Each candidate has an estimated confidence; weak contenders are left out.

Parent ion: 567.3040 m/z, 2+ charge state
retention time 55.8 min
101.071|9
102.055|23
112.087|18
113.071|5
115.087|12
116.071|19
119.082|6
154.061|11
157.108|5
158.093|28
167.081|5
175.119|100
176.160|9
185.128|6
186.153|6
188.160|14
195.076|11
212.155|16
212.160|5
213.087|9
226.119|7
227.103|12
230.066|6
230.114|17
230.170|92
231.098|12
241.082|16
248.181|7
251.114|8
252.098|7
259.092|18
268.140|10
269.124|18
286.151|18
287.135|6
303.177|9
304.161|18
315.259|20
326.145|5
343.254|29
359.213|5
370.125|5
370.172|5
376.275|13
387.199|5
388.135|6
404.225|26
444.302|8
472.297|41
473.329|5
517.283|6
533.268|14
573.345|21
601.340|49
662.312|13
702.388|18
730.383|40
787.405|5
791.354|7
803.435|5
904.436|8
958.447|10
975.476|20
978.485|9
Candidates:
1. [TMT6plex]-LEEETQR (secure, 99%)
Chemical formula: C44[13C]4H81N12[15N]O18 | Monoisotopic mass: 1132.5927 Da | Backbone bonds with an ion: 6 of 6 | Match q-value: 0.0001 | Precursor neutral mass: 1132.593 Da | Residues the ladder does not order: none
Peaks accounted for: 175.12 = y1, 230.17 = tag ion, 601.34 = b3, 472.30 = b2, 730.38 = b4, 343.25 = b1, 158.09 = y1-NH3, 404.23 = y3, 102.06 = imm E, 573.35 = a3, 315.26 = a1, 702.39 = a4, 112.09 = imm R-NH3, 286.15 = y2-NH3, 259.09 = int EE, 230.11 = int TQ, 241.08 = int EE-H2O, 533.27 = y4, 662.31 = y5, 231.10 = int ET, 303.18 = y2, 101.07 = imm Q, 213.09 = int ET-H2O, 444.30 = a2, 791.35 = y6, 388.14 = int EEE, 387.20 = y3-NH3, 370.13 = int EEE-H2O, 157.11 = y1-H2O

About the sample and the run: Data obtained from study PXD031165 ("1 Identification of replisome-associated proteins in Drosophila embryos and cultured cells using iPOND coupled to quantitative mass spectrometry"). Organism of origin: Drosophila melanogaster. Sample details: material: whole embryos; time: 3-5 h after egg laying (post-MZT); extract: iPOND streptavidin pull-down of EdU-labelled nascent chromatin; multiplexed conditions: EdU pulse and thymidine chase replicates. The digestion used trypsin. Fragmentation method: HCD.